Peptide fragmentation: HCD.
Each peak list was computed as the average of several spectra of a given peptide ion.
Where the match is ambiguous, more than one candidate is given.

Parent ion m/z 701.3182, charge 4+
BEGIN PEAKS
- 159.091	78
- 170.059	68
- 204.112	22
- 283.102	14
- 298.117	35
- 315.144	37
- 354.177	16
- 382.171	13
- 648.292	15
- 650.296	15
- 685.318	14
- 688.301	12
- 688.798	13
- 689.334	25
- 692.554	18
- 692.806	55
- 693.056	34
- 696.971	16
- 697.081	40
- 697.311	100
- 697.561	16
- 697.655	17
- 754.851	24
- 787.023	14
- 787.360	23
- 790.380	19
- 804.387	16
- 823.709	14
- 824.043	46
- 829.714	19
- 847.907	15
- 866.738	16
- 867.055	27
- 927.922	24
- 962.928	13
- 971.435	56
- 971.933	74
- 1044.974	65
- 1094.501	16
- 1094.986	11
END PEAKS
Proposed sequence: WQQ(deam)GNVFSC(cam)SVMHEALHNHYTQK
Confidence in the match: 0.65
Other possibilities: WQQGN(deam)VFSC(cam)SVMHEALHNHYTQK (0.35)
The peaks do not settle the modification site.
Identified fragments (top candidate):
BEGIN PEAKS
- 159.091	78 <W immonium>
- 170.059	68 <none>
- 204.112	22 <none>
- 283.102	14 <none>
- 298.117	35 <b(2)-NH3>
- 315.144	37 <b(2)>
- 354.177	16 <none>
- 382.171	13 <none>
- 648.292	15 <none>
- 650.296	15 <none>
- 685.318	14 <none>
- 688.301	12 <none>
- 688.798	13 <none>
- 689.334	25 <y(11)^2>
- 692.554	18 <none>
- 692.806	55 <none>
- 693.056	34 <none>
- 696.971	16 <none>
- 697.081	40 <none>
- 697.311	100 <none>
- 697.561	16 <none>
- 697.655	17 <none>
- 754.851	24 <y(12)^2>
- 787.023	14 <y(20)^3>
- 787.360	23 <y(20)^3+i>
- 790.380	19 <y(6)>
- 804.387	16 <y(13)^2>
- 823.709	14 <none>
- 824.043	46 <none>
- 829.714	19 <none>
- 847.907	15 <y(14)^2>
- 866.738	16 <none>
- 867.055	27 <none>
- 927.922	24 <y(15)^2>
- 962.928	13 <y(16)-NH3^2>
- 971.435	56 <y(16)^2>
- 971.933	74 <y(16)^2+i>
- 1044.974	65 <y(17)^2>
- 1094.501	16 <y(18)^2>
- 1094.986	11 <y(18)^2+i>
END PEAKS